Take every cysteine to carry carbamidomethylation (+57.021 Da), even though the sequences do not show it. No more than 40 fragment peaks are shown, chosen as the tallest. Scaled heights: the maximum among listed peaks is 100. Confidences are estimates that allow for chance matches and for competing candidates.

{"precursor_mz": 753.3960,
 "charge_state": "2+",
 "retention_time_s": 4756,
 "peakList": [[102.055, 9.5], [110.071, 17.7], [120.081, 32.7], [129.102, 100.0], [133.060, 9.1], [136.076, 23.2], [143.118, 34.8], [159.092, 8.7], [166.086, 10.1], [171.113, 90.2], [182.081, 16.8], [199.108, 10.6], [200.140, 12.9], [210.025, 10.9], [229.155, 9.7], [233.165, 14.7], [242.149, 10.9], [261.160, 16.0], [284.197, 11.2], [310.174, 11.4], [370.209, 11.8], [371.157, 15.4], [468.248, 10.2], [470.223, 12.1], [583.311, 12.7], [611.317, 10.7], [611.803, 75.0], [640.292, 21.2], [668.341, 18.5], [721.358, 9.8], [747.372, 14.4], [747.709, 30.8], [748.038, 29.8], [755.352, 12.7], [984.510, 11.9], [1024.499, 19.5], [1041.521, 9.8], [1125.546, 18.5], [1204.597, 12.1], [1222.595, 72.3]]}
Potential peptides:
1. AVLPTGDVIGDSAKY - 99%
Modified residues: none
Elemental formula: C67H108N16O23
Calculated monoisotopic mass: 1504.7773 Da
Precursor error: +0.1 ppm
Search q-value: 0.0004
Protein's organism: Homo sapiens
Neutral mass: 1504.777 Da
Order not fixed by the main ion series: A1-V2, G6-I9, G10-D11, S12-A13
Annotated peaks: imm Y = 136.08, a(2) = 143.12, b(2) = 171.11, y(1) = 182.08, internal-PT = 199.11, internal-AK = 200.14, b(3) = 284.20, y(2) = 310.17, internal-PTGD = 371.16, y(4) = 468.25, internal-PTGDV = 470.22, internal-PTGDVI = 583.31, y(12)^2 = 611.80, y(6) = 640.29, y(13)^2 = 668.34, y(10) = 1024.50, y(11) = 1125.55, y(12)-18 = 1204.60, y(12) = 1222.60

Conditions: Sample: Homo sapiens. Experimental condition: material: prefrontal cortex, sarkosyl-insoluble filament extract; clinical group: FTLD-TDP type C; extract: sarkosyl-insoluble, chymotrypsin digest; fraction: 3. Protein cleavage by chymotrypsin. The instrument in this experiment was Q Exactive Plus; ions were fragmented by HCD.